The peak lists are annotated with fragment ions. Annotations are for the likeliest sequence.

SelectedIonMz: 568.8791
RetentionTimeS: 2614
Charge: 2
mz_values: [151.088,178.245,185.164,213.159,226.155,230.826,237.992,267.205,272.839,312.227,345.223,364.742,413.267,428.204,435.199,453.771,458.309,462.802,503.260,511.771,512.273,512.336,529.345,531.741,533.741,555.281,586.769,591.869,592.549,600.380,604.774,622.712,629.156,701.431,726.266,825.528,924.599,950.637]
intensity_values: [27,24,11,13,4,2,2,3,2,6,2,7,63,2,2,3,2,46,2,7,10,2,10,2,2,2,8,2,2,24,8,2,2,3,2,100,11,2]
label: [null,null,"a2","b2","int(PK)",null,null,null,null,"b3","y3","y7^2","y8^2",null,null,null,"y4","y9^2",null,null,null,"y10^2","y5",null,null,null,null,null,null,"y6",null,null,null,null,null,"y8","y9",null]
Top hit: IVVPKAAIVAR 99%
Modifications: none
Monoisotopic mass: 1135.7441 Da
Error: -0.4 ppm
Intensity explained: 71%
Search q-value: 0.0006
Protein: Thioredoxin-interacting protein (TXNIP, Q9H3M7)
Residues: 208-218
Organism: Homo sapiens
Neutral mass: 1135.744 Da

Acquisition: The analysed material came from Homo sapiens. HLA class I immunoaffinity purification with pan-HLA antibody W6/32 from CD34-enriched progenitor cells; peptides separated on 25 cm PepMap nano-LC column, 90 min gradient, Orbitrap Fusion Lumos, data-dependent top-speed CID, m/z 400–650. The sample: material: CD34-enriched hematopoietic progenitor cells from mobilized blood; clinical group: benign (no hematological malignancy); extract: HLA class I peptides (W6/32 immunoaffinity); method: nano-LC-MS/MS, Orbitrap Fusion Lumos, CID, positive. Measurement was carried out with no protease digestion. Ions fragmented via CID.